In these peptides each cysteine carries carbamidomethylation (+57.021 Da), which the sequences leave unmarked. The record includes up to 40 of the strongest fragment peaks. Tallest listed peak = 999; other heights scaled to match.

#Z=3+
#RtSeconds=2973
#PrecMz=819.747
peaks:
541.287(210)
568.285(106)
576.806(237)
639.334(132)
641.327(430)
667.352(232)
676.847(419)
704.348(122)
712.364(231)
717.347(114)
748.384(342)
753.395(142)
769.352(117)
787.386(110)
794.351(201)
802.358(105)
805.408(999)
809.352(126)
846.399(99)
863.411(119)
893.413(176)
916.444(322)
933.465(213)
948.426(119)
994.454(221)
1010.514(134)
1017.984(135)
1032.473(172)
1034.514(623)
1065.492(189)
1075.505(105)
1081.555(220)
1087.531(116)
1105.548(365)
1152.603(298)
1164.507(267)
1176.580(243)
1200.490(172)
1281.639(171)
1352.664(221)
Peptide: KIERPEQEAAEAATQGPTSQTSK, 90%
Molecular formula: C101H169N31O40 | Theoretical neutral mass: 2456.2143 Da | Source protein: RNA helicase (BN1205_052310, V4Z819) | Location: 292-314 | Species: Toxoplasma gondii
Assignments:
748.38,y7
805.41,y8
933.47,y9
1034.51,y10
1105.55,y11
1176.58,y12
1081.56,b9
541.29,b9^2
1152.60,b10
576.81,b10^2
1281.64,b11
641.33,b11^2
676.85,b12^2
712.36,b13^2
787.39,y8-H2O
916.44,y9-NH3
1087.53,y11-H2O
568.29,b10-NH3^2

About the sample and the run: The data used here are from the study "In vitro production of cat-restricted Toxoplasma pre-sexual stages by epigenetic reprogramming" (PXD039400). Organisms in this study: Homo sapiens and Toxoplasma gondii RH. Sample conditions: strain: RH AP2XII-1 mAID / AP2XI-2 mAID; material: infected human foreskin fibroblast cells; genotype: AP2XII-1 and AP2XI-2 conditional double knockdown (auxin-inducible degron); treatment: indole-3-acetic acid (AP2 depletion); time: 48 h; medium: DMEM with 10% fetal bovine serum. Protein cleavage by trypsin. Which instrument? Q Exactive HF.